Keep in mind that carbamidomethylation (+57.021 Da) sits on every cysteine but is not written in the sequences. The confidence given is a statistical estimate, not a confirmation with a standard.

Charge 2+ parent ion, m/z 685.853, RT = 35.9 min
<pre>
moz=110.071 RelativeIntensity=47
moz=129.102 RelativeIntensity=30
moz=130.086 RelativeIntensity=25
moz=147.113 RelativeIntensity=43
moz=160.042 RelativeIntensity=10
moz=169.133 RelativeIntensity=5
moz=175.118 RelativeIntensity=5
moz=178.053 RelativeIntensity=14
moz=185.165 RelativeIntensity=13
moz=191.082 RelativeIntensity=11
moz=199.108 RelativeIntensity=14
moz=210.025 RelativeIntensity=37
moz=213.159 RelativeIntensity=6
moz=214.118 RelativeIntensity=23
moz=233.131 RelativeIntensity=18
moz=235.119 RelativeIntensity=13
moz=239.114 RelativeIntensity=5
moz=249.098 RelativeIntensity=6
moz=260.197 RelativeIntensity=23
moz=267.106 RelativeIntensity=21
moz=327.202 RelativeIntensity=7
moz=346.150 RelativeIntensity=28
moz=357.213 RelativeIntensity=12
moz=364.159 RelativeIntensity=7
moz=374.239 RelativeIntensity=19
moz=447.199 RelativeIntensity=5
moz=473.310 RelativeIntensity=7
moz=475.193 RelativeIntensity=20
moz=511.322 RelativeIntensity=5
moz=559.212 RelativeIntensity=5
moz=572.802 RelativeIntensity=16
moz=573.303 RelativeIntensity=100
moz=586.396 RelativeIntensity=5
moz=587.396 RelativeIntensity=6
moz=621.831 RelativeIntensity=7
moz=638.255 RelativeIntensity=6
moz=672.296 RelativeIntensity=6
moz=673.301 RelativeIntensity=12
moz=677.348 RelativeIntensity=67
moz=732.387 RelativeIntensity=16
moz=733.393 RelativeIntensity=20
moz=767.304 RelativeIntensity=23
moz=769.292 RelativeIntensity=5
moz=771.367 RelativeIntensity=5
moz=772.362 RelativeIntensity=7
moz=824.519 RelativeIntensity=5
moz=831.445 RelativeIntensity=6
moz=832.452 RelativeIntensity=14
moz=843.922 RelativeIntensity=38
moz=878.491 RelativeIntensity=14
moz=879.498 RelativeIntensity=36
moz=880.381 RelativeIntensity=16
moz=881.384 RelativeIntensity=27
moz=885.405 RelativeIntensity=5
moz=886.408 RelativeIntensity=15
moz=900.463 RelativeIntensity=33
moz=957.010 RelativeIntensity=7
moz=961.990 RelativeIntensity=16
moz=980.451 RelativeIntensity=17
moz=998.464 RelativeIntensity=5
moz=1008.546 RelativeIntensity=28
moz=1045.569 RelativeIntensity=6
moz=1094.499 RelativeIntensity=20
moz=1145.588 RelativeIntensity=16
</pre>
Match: EPHEYEIVNIK
Confidence: 0.99
Theoretical neutral mass: 1369.6878 Da; Share of listed intensity explained: 39%; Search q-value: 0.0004; Protein: Probable adenylyltransferase/sulfurtransferase MoeZ (RAM_05685, A0A9R0U6I5); Order not shown by the fragments: E1-P2, Y5-E6
Matched peaks: 110.071 -> Imm-H; 129.102 -> y_1-H2O; 130.086 -> y_1-NH3; 147.113 -> y_1; 199.108 -> a_2; 260.197 -> y_2; 327.202 -> internal-IVN; 346.150 -> b_3-H2O; 357.213 -> y_3-NH3; 364.159 -> b_3; 374.239 -> y_3; 473.310 -> y_4; 475.193 -> b_4-H2O; 559.212 -> internal-HEYE; 572.802 -> y_9++; 586.396 -> y_5; 638.255 -> b_5-H2O; 677.348 -> p-NH3++; 767.304 -> b_6-H2O; 878.491 -> y_7; 880.381 -> b_7-H2O

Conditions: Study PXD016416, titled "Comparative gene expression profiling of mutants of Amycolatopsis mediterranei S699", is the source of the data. The sample comes from Amycolatopsis mediterranei S699. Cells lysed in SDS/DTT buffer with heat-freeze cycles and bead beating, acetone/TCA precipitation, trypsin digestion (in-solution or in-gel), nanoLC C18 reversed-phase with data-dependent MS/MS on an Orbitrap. Conditions of this sample: material: cells. Protein digestion was performed with trypsin. For these measurements the instrument was Q Exactive.